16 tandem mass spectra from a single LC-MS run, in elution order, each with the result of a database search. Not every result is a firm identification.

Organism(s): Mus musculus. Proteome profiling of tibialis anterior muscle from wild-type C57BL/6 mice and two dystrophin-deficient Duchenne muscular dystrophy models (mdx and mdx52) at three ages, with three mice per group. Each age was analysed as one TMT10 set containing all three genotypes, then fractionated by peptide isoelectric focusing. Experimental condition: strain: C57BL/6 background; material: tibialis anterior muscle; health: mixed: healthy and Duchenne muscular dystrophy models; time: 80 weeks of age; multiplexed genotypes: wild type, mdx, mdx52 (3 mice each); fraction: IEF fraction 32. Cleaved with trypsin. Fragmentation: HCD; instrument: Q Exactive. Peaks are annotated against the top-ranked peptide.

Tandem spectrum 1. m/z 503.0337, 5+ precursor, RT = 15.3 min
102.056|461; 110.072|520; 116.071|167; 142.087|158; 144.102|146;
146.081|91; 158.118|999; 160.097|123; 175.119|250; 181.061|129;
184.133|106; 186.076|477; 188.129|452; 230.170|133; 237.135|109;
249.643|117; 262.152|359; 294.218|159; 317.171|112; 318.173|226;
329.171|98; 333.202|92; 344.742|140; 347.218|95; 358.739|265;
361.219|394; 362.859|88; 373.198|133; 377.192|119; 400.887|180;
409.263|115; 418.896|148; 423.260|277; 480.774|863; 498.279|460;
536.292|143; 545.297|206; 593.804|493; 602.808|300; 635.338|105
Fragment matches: 102.056 imm. E | 110.072 imm. H | 175.119 y1 | 230.170 cleaved tag | 237.135 HV internal | 249.643 y4++ | 262.152 y2 | 294.218 b1++ | 318.173 y5++ | 358.739 b2++ | 361.219 y3 | 423.260 b3++ | 480.774 b4++ | 498.279 y4 | 536.292 b5-H2O++ | 545.297 b5++ | 593.804 b6++ | 635.338 y5
Assignment: [TMT6plex]-K[TMT6plex]EEDED[Dehydrated]ESDEDDHHVSR
Certainty: 0.25
Alternative assignments: [TMT6plex]-K[TMT6plex]EEDEDESD[Dehydrated]EDDHHVSR 0.15; [TMT6plex]-K[TMT6plex]EEDEDESDED[Dehydrated]DHHVSR 0.15; [TMT6plex]-K[TMT6plex]EEDEDESDEDD[Dehydrated]HHVSR 0.15
Measured neutral mass: 2510.132 Da

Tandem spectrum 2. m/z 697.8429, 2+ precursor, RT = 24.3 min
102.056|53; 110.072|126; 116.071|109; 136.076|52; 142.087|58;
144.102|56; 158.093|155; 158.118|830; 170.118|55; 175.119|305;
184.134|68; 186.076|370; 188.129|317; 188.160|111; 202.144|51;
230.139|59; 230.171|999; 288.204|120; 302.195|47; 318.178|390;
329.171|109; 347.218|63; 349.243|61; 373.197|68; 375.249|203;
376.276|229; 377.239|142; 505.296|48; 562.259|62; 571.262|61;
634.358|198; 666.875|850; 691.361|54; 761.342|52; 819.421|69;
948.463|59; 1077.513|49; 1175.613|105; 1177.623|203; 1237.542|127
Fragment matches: 102.056 imm. E | 158.093 y1-NH3 | 175.119 y1 | 230.171 cleaved tag | 318.178 y2 | 349.243 a1 | 377.239 b1 | 505.296 b2 | 691.361 b4 | 761.342 y6 | 819.421 b5 | 948.463 b6 | 1077.513 b7
Assignment: [TMT6plex]-FQEGQEEE[Methyl]R
Certainty: 0.90
Alternative assignments: -
Modified residues: a TMT 6/10/11-plex tag on the N-terminus and methylation on E8
Calculated mass: 1393.6677 Da
Measured neutral mass: 1393.671 Da

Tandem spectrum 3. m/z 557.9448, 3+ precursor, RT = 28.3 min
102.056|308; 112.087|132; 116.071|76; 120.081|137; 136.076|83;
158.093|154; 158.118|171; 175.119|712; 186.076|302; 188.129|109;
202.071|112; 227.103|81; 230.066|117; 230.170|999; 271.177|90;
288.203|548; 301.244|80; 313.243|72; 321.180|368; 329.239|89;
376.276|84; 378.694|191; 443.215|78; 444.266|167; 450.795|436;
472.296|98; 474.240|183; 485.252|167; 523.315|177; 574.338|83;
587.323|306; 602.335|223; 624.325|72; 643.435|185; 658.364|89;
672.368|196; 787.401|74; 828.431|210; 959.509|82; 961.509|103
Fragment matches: 102.056 imm. E | 112.087 imm. R-NH3 | 120.081 imm. F | 136.076 imm. Y | 158.093 y1-NH3 | 175.119 y1 | 230.170 cleaved tag | 321.180 y4++ | 378.694 y5++ | 443.215 y6++ | 485.252 y3 | 587.323 b2 | 624.325 y4-NH3 | 658.364 b3 | 787.401 b4
Assignment: [TMT6plex]-EK[Succinyl]AEEDRYFR
Certainty: 0.90
Alternative assignments: -
Modified residues: a TMT 6/10/11-plex tag on the N-terminus and succinylation on K2
Calculated mass: 1670.8103 Da
Measured neutral mass: 1670.813 Da

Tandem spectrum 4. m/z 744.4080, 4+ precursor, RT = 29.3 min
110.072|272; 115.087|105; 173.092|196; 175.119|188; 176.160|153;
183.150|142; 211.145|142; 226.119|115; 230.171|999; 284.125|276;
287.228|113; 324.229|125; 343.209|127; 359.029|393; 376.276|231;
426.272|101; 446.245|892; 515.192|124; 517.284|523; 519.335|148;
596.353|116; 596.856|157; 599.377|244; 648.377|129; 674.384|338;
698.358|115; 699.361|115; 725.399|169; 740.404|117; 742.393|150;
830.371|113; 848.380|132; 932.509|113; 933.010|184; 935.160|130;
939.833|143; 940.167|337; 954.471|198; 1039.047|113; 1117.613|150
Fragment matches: 230.171 cleaved tag | 284.125 DAP internal | 376.276 y1 | 446.245 b2 | 517.284 b3 | 519.335 y2 | 596.353 y6++ | 596.856 y6++ 13C | 648.377 y3 | 674.384 y11+++ | 725.399 y8++ | 742.393 b5 | 954.471 b7
Assignment: [TMT6plex]-TDAPQPDVK[TMT6plex]DEEGK[TMT6plex]EEE[Methyl]K[TMT6plex]
Certainty: 0.90
Alternative assignments: -
Modified residues: a TMT 6/10/11-plex tag on the N-terminus, a TMT 6/10/11-plex tag on K9, a TMT 6/10/11-plex tag on K14, methylation on E17 and a TMT 6/10/11-plex tag on K18
Calculated mass: 2973.5954 Da
Measured neutral mass: 2973.603 Da

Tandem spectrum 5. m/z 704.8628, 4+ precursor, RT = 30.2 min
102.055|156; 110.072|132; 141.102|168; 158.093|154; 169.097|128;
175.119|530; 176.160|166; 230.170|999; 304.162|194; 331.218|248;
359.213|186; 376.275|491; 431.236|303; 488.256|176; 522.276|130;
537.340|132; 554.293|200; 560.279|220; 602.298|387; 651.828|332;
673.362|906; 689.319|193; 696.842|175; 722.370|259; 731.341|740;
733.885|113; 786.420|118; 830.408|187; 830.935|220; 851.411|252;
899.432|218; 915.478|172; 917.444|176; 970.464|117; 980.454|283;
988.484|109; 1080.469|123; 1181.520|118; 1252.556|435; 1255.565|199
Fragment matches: 102.055 imm. E | 230.170 cleaved tag | 331.218 a1 | 359.213 b1 | 376.275 y1 | 488.256 b2 | 537.340 y5++ | 554.293 y10+++ | 602.298 b3 | 731.341 b4 | 733.885 y8++ | 830.408 b5 | 830.935 y10++ | 899.432 b6-H2O | 917.444 b6 | 970.464 b7-H2O | 988.484 b7
Assignment: [TMT6plex]-EENEVSAPAPPPEEPNK[TMT6plex]EK[TMT6plex] with a calcium ion in place of two protons (+37.947 Da) (unlocalised)
Certainty: 0.90
Alternative assignments: -
Measured neutral mass: 2815.422 Da

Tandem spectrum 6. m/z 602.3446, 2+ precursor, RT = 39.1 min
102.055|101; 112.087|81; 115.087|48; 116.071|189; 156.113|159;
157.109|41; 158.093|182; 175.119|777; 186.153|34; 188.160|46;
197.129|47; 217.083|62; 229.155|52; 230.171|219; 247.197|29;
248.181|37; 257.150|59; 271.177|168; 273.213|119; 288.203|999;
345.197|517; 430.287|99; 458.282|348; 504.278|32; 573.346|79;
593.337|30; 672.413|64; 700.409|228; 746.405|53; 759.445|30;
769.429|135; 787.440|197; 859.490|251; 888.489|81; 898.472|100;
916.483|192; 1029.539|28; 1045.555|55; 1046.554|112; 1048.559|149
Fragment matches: 102.055 imm. E | 112.087 imm. R-NH3 | 157.109 y1-H2O | 158.093 y1-NH3 | 175.119 y1 | 217.083 SE internal | 229.155 LE[Methyl]-CO internal | 230.171 cleaved tag | 257.150 LE[Methyl] internal | 271.177 y2-NH3 | 288.203 y2 | 345.197 b1 | 430.287 a2 | 458.282 b2 | 504.278 y4 | 573.346 a3 | 593.337 p-H2O++ | 672.413 a4 | 700.409 b4 | 746.405 y6 | 759.445 a5 | 769.429 b5-H2O | 787.440 b5 | 859.490 y7 | 888.489 a6 | 898.472 b6-H2O | 916.483 b6
Assignment: [TMT6plex]-DLE[Methyl]VSEIR
Certainty: 0.85
Alternative assignments: -
Modified residues: a TMT 6/10/11-plex tag on the N-terminus and methylation on E3
Calculated mass: 1202.6710 Da
Measured neutral mass: 1202.675 Da

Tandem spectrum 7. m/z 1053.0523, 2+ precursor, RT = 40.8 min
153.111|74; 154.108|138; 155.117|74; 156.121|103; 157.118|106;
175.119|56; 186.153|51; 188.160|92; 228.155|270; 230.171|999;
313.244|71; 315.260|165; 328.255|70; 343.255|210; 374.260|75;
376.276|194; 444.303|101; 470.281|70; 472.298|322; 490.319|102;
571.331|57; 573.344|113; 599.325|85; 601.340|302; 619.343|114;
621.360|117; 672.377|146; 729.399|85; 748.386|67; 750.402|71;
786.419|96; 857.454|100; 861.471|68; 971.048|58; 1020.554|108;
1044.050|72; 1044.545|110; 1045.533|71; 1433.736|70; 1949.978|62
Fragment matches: 230.171 cleaved tag | 315.260 a1 | 343.255 b1 | 376.276 y1 | 444.303 a2 | 472.298 b2 | 490.319 y2 | 573.344 a3 | 601.340 b3 | 619.343 y3-H2O | 672.377 b4 | 729.399 b5 | 748.386 y4 | 786.419 b6 | 857.454 b7 | 861.471 y5 | 1044.050 p-H2O++ | 1044.545 p-NH3++ | 1045.533 b9 | 1433.736 y12
Assignment: [TMT6plex]-LEEAGGATSAQIE[Dehydrated]M[Oxidation]NK[TMT6plex]
Certainty: 0.85
Alternative assignments: -
Modified residues: a TMT 6/10/11-plex tag on the N-terminus, dehydration on E13, oxidation on M14 and a TMT 6/10/11-plex tag on K16
Calculated mass: 2104.0876 Da
Measured neutral mass: 2104.090 Da

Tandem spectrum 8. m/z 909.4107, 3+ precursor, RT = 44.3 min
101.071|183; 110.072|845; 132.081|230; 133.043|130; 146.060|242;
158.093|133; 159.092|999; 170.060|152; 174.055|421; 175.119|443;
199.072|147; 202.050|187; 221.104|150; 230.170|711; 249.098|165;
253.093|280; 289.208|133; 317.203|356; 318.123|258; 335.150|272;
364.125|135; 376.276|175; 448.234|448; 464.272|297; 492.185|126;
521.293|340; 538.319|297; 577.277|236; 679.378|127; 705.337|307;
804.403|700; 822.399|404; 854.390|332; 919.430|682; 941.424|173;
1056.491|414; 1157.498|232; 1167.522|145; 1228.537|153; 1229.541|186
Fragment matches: 101.071 imm. Q | 110.072 imm. H | 133.043 imm. C(cam) | 158.093 y1-NH3 | 159.092 imm. W | 175.119 y1 | 230.170 cleaved tag | 253.093 HD internal | 289.208 a1 | 317.203 b1 | 318.123 y2-NH3 | 335.150 y2 | 448.234 y3 | 464.272 b2 | 521.293 b3 | 577.277 y4 | 705.337 y5 | 804.403 y6 | 854.390 b5 | 919.430 y7 | 941.424 b6 | 1056.491 y8 | 1157.498 b8 | 1167.522 y9-NH3 | 1228.537 b9 | 1229.541 b9 13C
Assignment: [TMT6plex]-SFGW[Dioxidation]DSSEAWQQHDVQELC[Carbamidomethyl]R
Certainty: 0.80
Alternative assignments: -
Measured neutral mass: 2725.210 Da

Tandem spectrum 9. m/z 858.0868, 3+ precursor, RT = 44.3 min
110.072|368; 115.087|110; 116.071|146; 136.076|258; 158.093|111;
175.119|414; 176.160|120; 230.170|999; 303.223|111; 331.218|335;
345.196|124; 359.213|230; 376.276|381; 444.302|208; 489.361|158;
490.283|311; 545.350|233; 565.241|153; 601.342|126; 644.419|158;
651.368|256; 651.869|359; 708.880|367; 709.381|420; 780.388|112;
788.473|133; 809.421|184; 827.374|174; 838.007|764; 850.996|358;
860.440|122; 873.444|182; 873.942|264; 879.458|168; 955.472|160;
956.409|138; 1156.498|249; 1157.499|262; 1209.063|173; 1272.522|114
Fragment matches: 136.076 imm. Y | 158.093 y1-NH3 | 175.119 y1 | 230.170 cleaved tag | 303.223 a1 | 331.218 b1 | 444.302 b2 | 545.350 b3 | 565.241 y4 | 644.419 b4 | 651.368 b10++ | 651.869 b10++ 13C | 708.880 b11++ | 709.381 b11++ 13C | 788.473 b6 | 827.374 y6 | 873.444 b14++ | 873.942 b14++ 13C | 956.409 y7 | 1156.498 y9 | 1157.499 y9 13C
Assignment: [TMT6plex]-TLTVSGLREDDAEEYVC[Carbamidomethyl]E[Methyl]SR
Certainty: 0.85
Alternative assignments: -
Modified residues: a TMT 6/10/11-plex tag on the N-terminus, carbamidomethylation on C17 and methylation on E18
Calculated mass: 2571.2326 Da
Measured neutral mass: 2571.239 Da

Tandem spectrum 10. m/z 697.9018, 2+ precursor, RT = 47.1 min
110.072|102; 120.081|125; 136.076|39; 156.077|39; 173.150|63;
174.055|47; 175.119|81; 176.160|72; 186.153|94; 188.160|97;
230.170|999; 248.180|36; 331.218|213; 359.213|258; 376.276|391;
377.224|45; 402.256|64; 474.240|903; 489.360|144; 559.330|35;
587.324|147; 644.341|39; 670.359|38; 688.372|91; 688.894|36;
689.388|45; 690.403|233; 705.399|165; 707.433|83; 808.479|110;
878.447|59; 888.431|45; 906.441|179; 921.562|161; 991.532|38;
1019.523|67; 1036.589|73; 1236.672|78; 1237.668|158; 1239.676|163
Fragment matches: 230.170 cleaved tag | 331.218 a1 | 359.213 b1 | 376.276 y1 | 474.240 b2 | 489.360 y2 | 559.330 a3 | 587.324 b3 | 670.359 b4-H2O | 688.372 b4 | 688.894 p-H2O++ | 689.388 p-NH3++ | 690.403 y3-NH3 | 707.433 y3 | 808.479 y4 | 878.447 a5 | 888.431 b5-H2O | 906.441 b5 | 921.562 y5 | 991.532 a6 | 1019.523 b6 | 1036.589 y6
Assignment: [TMT6plex]-EDLTW[Dioxidation]LK[TMT6plex]
Certainty: 0.90
Alternative assignments: -
Modified residues: a TMT 6/10/11-plex tag on the N-terminus, dioxidation on W5 and a TMT 6/10/11-plex tag on K7
Calculated mass: 1393.7859 Da
Measured neutral mass: 1393.789 Da

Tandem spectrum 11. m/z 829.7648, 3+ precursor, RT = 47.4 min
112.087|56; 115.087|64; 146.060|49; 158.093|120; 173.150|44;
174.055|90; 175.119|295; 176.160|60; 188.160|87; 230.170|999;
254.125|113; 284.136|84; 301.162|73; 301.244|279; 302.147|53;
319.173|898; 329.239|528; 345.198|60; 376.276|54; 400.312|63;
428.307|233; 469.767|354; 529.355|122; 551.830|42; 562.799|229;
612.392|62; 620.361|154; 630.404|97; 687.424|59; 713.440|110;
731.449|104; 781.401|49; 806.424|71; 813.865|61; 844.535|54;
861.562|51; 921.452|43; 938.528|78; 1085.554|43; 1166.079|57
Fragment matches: 112.087 imm. R-NH3 | 158.093 y1-NH3 | 175.119 y1 | 230.170 cleaved tag | 301.162 y3-H2O | 301.244 a1 | 302.147 y3-NH3 | 319.173 y3 | 329.239 b1 | 400.312 a2 | 428.307 b2 | 469.767 y6++ | 529.355 b3 | 562.799 y8++ | 612.392 b4-H2O | 620.361 DK[TMT6plex]F internal | 630.404 b4 | 713.440 b5-H2O | 731.449 b5 | 813.865 y12-NH3++ | 844.535 b6 | 938.528 y6
Assignment: [TMT6plex]-VVTTTLW[Dioxidation]GEDADK[TMT6plex]FDGSR
Certainty: 0.85
Alternative assignments: -
Modified residues: a TMT 6/10/11-plex tag on the N-terminus, dioxidation on W7 and a TMT 6/10/11-plex tag on K13
Calculated mass: 2486.2695 Da
Measured neutral mass: 2486.273 Da

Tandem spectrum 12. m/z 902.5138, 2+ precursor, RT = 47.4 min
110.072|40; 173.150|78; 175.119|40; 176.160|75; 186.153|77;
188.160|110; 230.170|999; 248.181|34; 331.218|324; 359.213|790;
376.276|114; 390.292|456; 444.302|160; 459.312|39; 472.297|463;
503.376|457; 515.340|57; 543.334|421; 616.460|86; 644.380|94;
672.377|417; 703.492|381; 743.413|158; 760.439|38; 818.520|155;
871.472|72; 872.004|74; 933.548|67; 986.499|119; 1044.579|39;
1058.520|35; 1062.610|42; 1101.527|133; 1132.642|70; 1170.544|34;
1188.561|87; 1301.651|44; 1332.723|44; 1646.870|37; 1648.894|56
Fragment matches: none
Assignment: unknown
Measured neutral mass: 1803.013 Da

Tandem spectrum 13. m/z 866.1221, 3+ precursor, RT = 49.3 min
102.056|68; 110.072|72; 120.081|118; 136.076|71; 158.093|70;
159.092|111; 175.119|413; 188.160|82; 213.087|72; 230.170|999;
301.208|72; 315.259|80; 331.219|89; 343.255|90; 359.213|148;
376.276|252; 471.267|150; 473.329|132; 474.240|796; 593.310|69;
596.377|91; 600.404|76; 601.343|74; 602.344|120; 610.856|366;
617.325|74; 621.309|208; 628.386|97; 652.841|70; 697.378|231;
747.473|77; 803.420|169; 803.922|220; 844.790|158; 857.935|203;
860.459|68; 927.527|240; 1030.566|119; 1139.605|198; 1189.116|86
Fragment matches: 102.056 imm. E | 120.081 imm. F | 158.093 y1-NH3 | 159.092 imm. W | 175.119 y1 | 230.170 cleaved tag | 331.219 a1 | 359.213 b1 | 471.267 y4-CH4SO | 474.240 b2 | 593.310 a3 | 602.344 b6++ | 621.309 b3 | 697.378 b7++ | 803.420 b9++ | 803.922 b9++ 13C | 844.790 p-CH4SO+++ | 927.527 y8-CH4SO | 1139.605 y10-CH4SO
Assignment: [TMT6plex]-EDFPQK[TMT6plex]W[Trp->Kynurenin]PDLLTEM[Oxidation]VNR
Certainty: 0.40
Alternative assignments: -
Measured neutral mass: 2595.344 Da

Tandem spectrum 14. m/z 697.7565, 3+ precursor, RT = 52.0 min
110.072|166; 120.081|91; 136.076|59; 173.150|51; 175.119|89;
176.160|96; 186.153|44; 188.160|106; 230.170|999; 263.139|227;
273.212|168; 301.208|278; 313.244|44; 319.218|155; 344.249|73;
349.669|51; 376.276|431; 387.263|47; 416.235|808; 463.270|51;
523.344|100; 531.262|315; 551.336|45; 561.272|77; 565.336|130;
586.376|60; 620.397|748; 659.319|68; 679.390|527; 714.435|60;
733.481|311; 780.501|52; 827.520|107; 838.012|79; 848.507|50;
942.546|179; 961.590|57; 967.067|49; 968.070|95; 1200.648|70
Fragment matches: 120.081 imm. F | 230.170 cleaved tag | 273.212 a1 | 301.208 b1 | 376.276 y1 | 416.235 b2 | 523.344 y2 | 531.262 b3 | 565.336 b6++ | 586.376 K[TMT6plex]ID internal | 620.397 y3 | 659.319 b4 | 679.390 b8++ | 714.435 DQLK[TMT6plex] internal | 733.481 y4 | 780.501 y9++ | 838.012 y10++ | 848.507 y5 | 961.590 y6
Assignment: [TMT6plex]-AN[Deamidated]DQLK[TMT6plex]IDIPFK[TMT6plex] via the M+1 peak
Certainty: 0.90
Alternative assignments: -
Modified residues: a TMT 6/10/11-plex tag on the N-terminus, deamidation on N2, a TMT 6/10/11-plex tag on K6 and a TMT 6/10/11-plex tag on K12
Calculated mass: 2089.2392 Da
Measured neutral mass: 2090.248 Da (M+1 peak)

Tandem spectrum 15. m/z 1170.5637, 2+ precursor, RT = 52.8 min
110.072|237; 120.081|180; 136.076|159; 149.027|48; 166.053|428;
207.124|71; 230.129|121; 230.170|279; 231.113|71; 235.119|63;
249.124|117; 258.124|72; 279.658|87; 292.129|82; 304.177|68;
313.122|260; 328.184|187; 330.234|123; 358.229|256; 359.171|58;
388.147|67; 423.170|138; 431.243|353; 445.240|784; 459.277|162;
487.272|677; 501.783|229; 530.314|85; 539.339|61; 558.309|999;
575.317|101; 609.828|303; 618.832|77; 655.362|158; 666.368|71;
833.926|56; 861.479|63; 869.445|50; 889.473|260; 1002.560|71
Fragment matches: 110.072 imm. H | 120.081 imm. F | 136.076 imm. Y | 166.053 y1 | 207.124 PH-CO internal | 230.170 cleaved tag | 235.119 PH internal | 249.124 y2-CH4SO | 292.129 YQ internal | 313.122 y2 | 330.234 a1 | 358.229 b1 | 388.147 SDNA internal | 423.170 y3-H2O | 459.277 a2 | 487.272 b2 | 530.314 a3 | 558.309 b3 | 609.828 b9-H2O++ | 618.832 b9++ | 655.362 b4 | 666.368 b10-H2O++ | 861.479 a6 | 889.473 b6 | 1002.560 b7
Assignment: [TMT6plex]-QEAPPHIFSISDNAYQFM[Oxidation]
Certainty: 0.99
Alternative assignments: -
Modified residues: a TMT 6/10/11-plex tag on the N-terminus and oxidation on M18
Calculated mass: 2339.1095 Da
Measured neutral mass: 2339.113 Da

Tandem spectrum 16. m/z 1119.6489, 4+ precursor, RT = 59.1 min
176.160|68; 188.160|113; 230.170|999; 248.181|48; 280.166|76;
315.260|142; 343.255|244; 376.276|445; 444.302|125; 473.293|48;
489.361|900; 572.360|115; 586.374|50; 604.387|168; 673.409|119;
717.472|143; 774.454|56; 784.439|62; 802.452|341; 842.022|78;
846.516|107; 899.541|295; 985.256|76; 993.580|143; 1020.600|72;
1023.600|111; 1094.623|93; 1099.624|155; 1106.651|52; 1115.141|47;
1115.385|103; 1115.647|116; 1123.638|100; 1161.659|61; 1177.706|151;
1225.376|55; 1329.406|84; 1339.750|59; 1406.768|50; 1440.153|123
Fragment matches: 230.170 cleaved tag | 315.260 a1 | 343.255 b1 | 376.276 y1 | 444.302 b2 | 473.293 K[TMT6plex]D internal | 489.361 y2 | 572.360 b3 | 586.374 y3-H2O | 604.387 y3 | 673.409 b4 | 717.472 y4 | 774.454 a5 | 784.439 b5-H2O | 802.452 b5 | 842.022 b11++ | 846.516 y5 | 899.541 b12++ | 993.580 y6 | 1020.600 b14++ | 1099.624 b8 | 1177.706 y8 | 1406.768 y10
Assignment: [TMT6plex]-LTQTEPVTLIK[TMT6plex]DIENQTVLK[TMT6plex]DNDAIFEIDIK[TMT6plex] via the M+2 peak
Certainty: 0.95
Alternative assignments: -
Modified residues: a TMT 6/10/11-plex tag on the N-terminus, a TMT 6/10/11-plex tag on K11, a TMT 6/10/11-plex tag on K20 and a TMT 6/10/11-plex tag on K31
Calculated mass: 4472.5441 Da
Measured neutral mass: 4474.566 Da (M+2 peak)